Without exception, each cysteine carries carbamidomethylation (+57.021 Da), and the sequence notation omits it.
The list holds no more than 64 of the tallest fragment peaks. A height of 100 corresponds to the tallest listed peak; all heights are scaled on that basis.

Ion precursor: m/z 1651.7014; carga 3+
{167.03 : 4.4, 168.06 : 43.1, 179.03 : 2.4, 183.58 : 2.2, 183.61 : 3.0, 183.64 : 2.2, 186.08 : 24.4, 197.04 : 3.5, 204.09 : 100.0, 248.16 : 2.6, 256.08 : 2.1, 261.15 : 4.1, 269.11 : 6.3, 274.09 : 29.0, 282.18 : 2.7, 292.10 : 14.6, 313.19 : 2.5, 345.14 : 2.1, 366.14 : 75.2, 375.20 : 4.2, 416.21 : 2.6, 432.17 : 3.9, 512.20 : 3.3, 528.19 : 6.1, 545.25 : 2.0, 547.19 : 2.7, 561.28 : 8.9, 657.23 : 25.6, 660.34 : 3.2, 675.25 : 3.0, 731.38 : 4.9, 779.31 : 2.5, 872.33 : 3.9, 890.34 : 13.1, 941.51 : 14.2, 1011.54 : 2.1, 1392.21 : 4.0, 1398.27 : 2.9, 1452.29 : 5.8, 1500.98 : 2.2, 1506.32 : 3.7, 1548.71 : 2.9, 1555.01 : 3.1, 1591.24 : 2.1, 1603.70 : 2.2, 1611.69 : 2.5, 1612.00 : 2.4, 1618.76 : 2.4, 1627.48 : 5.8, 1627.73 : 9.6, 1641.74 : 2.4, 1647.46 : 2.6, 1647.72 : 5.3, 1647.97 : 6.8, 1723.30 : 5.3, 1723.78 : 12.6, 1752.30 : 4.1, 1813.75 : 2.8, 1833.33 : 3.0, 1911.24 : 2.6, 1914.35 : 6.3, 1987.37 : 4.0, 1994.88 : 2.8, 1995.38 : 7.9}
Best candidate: MHYDQSQPPYYN(+1856.66)VTAM(+15.99)NVPIAVWNGGK - 90%
PTMs: an N-glycan of composition HexNAc3Hex5Fuc1NeuAc1 on N12 and oxidation on M16 | Chemical formula: C210H318N40O93S2 | Mass error: -0.0 ppm | Share of listed intensity explained: 74% | Cleavages seen: 11 of 26 | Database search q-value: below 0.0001 | Observed mass: 4952.082 Da | Order not fixed by the main ion series: M1-H2, S6-Q7, P8-V18, P19-I20, G25-K27
Marked peaks: 261.15 (y3); 375.20 (y4); 561.28 (y5); 660.34 (y6); 731.38 (y7); 941.51 (y9); 269.11 (b2); 432.17 (b3); 547.19 (b4); 675.25 (b5); 890.34 (b7); 872.33 (b7-H2O); 168.06 (HexNAc-2H2O); 186.08 (HexNAc-H2O); 204.09 (HexNAc); 274.09 (NeuAc-H2O); 292.10 (NeuAc); 366.14 (HexHexNAc); 512.20 (HexHexNAcFuc); 528.19 (Hex2HexNAc); 657.23 (HexHexNAcNeuAc); 1548.71 (Y0++); 1994.88 (Y5++); 282.18 (PIA internal); 1995.38 (Y5++ 13C)

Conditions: The digestion used trypsin. Method used for fragmentation: HCD.